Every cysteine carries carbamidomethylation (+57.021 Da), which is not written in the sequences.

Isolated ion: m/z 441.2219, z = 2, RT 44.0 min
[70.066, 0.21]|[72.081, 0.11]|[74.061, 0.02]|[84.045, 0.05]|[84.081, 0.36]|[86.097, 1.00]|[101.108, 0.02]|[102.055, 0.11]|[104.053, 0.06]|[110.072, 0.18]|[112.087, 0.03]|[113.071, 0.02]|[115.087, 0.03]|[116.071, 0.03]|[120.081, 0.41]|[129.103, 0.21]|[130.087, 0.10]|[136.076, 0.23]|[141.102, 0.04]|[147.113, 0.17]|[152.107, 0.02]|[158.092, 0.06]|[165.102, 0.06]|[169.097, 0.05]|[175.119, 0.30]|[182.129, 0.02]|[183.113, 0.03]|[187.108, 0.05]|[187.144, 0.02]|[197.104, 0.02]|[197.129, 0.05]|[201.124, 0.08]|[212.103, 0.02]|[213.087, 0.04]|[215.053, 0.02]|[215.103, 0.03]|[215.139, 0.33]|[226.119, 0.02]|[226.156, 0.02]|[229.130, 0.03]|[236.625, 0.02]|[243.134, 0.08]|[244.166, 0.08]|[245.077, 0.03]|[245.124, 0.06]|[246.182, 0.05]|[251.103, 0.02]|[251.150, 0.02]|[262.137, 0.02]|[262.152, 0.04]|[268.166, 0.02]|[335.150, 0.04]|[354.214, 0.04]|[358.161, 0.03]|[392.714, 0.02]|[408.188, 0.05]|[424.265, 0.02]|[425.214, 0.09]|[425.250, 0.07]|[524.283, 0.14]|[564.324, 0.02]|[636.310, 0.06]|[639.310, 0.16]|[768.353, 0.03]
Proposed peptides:
1) LEDVYSR: very strong
Monoisotopic mass: 880.4290 Da | Precursor error: +0.2 ppm | Share of listed intensity explained: 52% | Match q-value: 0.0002 | Organism: Staphylococcus aureus | Precursor neutral mass: 880.429 Da | Stretches of unproven order: none
Identified fragments: 72.081 Imm-V | 84.045 Imm-E-H2O | 86.097 Imm-L/I | 102.055 Imm-E | 112.087 Imm-R-NH3 | 136.076 Imm-Y | 158.092 y1-NH3+ | 175.119 y1+ | 187.108 int. DV-CO | 215.103 int. DV | 215.139 a2+ | 243.134 b2+ | 245.077 int. ED | 245.124 y2-NH3+ | 251.103 int. YS | 262.152 y2+ | 358.161 b3+ | 408.188 y3-NH3+ | 425.214 y3+ | 524.283 y4+ | 639.310 y5+ | 768.353 y6+

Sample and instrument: Species: Staphylococcus aureus. Sample details: strain: SA191REV (sequence type 239); material: cells; medium: LB. The protease here was trypsin. The mass spectrometer used for acquisition was Q Exactive HF.